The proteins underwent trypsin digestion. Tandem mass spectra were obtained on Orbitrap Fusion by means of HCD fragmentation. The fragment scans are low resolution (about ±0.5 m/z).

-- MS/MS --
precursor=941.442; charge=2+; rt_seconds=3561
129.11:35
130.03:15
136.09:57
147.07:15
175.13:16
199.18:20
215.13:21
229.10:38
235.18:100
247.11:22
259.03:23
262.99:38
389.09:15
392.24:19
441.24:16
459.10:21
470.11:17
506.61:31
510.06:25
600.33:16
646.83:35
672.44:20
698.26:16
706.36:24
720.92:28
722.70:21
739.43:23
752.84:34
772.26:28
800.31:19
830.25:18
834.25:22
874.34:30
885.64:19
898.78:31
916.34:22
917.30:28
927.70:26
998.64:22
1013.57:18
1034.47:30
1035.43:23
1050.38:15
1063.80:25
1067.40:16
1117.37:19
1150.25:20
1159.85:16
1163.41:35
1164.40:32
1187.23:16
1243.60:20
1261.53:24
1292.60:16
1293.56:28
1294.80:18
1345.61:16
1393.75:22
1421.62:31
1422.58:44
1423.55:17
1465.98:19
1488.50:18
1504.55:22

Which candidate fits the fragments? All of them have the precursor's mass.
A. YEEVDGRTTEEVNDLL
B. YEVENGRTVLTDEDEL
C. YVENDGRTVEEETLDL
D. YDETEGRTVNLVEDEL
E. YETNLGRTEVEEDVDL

C

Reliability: 99%
Identified fragments: [(235.18, "a2"), (262.99, "b2"), (229.10, "y2-H2O"), (1163.41, "b10"), (646.83, "b11^2+"), (1164.40, "b10 M+1"), (1421.62, "b12"), (1034.47, "b9"), (917.30, "b8-H2O"), (1261.53, "y11"), (1035.43, "b9 M+1"), (1504.55, "b13-H2O"), (834.25, "b7"), (247.11, "y2"), (1243.60, "y11-H2O"), (392.24, "b3"), (830.25, "y7-H2O"), (1292.60, "b11")]